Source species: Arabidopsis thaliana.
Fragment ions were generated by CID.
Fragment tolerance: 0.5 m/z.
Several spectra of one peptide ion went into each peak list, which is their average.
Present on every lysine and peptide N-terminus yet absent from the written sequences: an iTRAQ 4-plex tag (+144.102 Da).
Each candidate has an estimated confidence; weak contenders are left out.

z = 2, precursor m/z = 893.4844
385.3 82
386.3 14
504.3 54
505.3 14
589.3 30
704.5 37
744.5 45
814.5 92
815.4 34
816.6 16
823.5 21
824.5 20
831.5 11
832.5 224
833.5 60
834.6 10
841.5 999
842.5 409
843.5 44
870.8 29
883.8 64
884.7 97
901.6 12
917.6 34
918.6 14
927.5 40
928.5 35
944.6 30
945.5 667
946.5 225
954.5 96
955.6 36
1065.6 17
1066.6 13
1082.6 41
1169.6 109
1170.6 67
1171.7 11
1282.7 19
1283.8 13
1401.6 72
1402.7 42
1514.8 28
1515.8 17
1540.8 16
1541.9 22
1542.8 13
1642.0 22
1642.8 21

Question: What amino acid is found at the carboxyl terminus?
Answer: That is arginine (R).

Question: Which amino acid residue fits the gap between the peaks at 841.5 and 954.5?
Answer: That is a gap of 113.0, so it matches leucine or isoleucine (L/I) (residue mass 113.1).

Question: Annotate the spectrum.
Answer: y3 +IPR = 385.3 | y6 +PFD = 744.5 | y7 +P = 841.5 | y8 +I = 954.5 | y9 +Q = 1082.6 | y10 +S = 1169.6 | b4 = 504.3 | b6 +LS = 704.5 | b7 +Q = 832.5 | b8 +I = 945.5 | b12 = 1401.6 | b13 +I = 1514.8 | y7-H2O = 823.5 | y9-NH3 = 1065.6 | b7-H2O = 814.5 | b8-H2O = 927.5 | a5 = 589.3 | a8 = 917.6 | precursor-H2O²⁺ = 884.7 | y3 13C = 386.3 | b4 13C = 505.3 | b7 13C = 833.5 | y7 13C = 842.5 | b8 13C = 946.5 | y8 13C = 955.6 | y9-NH3 13C = 1066.6 | y10 13C = 1170.6 | b12 13C = 1402.7 | b13 13C = 1515.8

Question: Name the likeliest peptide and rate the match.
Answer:
1. TSGNLSQIPPFDIPR [99%]